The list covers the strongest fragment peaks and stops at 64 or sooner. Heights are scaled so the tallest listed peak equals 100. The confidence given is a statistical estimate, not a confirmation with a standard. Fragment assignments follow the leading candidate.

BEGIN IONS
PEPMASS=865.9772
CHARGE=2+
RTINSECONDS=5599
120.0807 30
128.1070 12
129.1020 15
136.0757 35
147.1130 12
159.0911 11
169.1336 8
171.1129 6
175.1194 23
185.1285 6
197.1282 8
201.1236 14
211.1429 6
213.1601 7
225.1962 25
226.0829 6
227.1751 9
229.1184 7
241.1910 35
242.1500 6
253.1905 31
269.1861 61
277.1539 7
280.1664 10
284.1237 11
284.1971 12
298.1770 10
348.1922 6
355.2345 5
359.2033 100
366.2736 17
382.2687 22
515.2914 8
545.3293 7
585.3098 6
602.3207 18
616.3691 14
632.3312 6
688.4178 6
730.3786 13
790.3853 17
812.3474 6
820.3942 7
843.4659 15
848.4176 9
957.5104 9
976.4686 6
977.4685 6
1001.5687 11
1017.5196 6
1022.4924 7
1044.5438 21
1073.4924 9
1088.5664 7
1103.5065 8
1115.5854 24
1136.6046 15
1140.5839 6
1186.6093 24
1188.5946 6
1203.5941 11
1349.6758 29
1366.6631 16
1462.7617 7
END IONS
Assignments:
m/z 136.0757: imm Y
m/z 175.1194: y1
m/z 225.1962: a2
m/z 253.1905: b2
m/z 359.2033: y3
m/z 366.2736: b3
m/z 515.2914: y5
m/z 602.3207: y6
m/z 616.3691: b5
m/z 730.3786: y7
m/z 843.4659: y8
m/z 957.5104: y9
m/z 1001.5687: b9
m/z 1044.5438: y10
m/z 1115.5854: y11
Likeliest peptide: (+26)-LLIYSASNLQSGVPSR (good, 85%); alternatively something else (speculative, 15%)
Mods: an acetaldehyde adduct on the N-terminus; Monoisotopic mass: 1729.9363 Da; Explained intensity: 39%; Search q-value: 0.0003; Source protein: Probable non-functional immunoglobulinn kappa variable 1-37 (IGKV1-37, A0A075B6S9); Protein positions: 68-83; Precursor neutral mass: 1729.940 Da; Residues whose order the peaks leave open: L1-L2, Y4-S5, G12-V13, P14-S15

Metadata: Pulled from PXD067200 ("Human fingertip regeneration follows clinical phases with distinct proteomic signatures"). The sample analysed here came from Homo sapiens. Recorded for this sample: material: wound fluid; clinical group: fingertip amputation wound; treatment: silicone finger cap. Proteins were proteolysed with trypsin. The instrument was Q Exactive HF.